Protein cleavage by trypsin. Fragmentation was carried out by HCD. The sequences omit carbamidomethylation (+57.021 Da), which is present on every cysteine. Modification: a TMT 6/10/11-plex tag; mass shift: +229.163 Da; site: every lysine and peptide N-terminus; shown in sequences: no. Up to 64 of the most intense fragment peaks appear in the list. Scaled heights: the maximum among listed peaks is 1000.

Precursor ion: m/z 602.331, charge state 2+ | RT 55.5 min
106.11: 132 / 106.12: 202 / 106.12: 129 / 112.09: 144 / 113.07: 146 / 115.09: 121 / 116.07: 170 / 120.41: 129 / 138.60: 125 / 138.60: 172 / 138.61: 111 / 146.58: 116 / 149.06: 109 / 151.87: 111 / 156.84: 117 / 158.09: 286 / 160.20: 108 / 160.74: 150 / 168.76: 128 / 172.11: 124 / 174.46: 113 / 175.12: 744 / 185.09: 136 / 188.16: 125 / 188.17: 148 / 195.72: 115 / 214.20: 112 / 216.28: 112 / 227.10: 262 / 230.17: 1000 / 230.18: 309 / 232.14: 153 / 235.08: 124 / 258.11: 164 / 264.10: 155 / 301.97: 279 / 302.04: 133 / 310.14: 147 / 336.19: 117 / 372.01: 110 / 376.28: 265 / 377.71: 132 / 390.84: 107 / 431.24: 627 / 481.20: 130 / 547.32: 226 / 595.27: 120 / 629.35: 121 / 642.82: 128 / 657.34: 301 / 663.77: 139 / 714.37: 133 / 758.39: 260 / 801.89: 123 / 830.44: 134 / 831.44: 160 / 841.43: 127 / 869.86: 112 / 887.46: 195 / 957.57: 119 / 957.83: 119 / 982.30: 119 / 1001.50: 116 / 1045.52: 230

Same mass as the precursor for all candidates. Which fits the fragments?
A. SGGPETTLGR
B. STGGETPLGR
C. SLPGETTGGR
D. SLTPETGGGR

Choice A, SGGPETTLGR.

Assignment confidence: 99%
Peak annotations: 175.12 y1; 232.14 y2; 547.32 y5; 830.44 y8; 887.46 y9; 431.24 b3; 657.34 b5; 758.39 b6; 158.09 y1-NH3; 841.43 b7-H2O; 629.35 a5; 112.09 R-NH3 immonium; 230.17 intact tag